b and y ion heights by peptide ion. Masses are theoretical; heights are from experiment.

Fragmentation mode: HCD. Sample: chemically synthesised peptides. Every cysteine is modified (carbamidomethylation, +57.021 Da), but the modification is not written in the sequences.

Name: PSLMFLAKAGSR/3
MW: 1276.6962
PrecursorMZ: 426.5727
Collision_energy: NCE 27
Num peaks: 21
175.12 30 y1
185.09 110 b2
259.66 80 y5++
295.17 60 y6++
298.18 60 b3
319.17 140 y3
351.72 60 y7++
390.21 450 y4
425.25 230 y8++
429.22 60 b4
490.77 330 y9++
518.30 250 y5
547.31 380 y10++
576.29 110 b5
589.34 350 y6
590.83 999 y11++
689.37 40 b6
702.43 160 y7
760.41 20 b7
849.49 140 y8
980.53 70 y9

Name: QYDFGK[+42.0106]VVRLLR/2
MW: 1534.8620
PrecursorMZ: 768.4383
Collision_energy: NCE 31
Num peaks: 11
175.12 230 y1
292.13 20 b2
401.29 50 y3
407.16 40 b3
491.83 10 y8++
565.36 999 y9++
611.25 20 b5
622.88 80 y10++
681.38 10 b11++
704.41 50 y11++
1361.76 140 b11

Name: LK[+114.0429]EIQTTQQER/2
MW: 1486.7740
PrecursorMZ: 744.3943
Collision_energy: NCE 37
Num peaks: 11
175.12 150 y1
304.16 50 y2
356.23 40 b2
432.22 50 y3
485.27 220 b3
560.28 80 y4
661.33 190 y5
762.37 360 y6
890.43 509 y7
1003.52 549 y8
1132.56 999 y9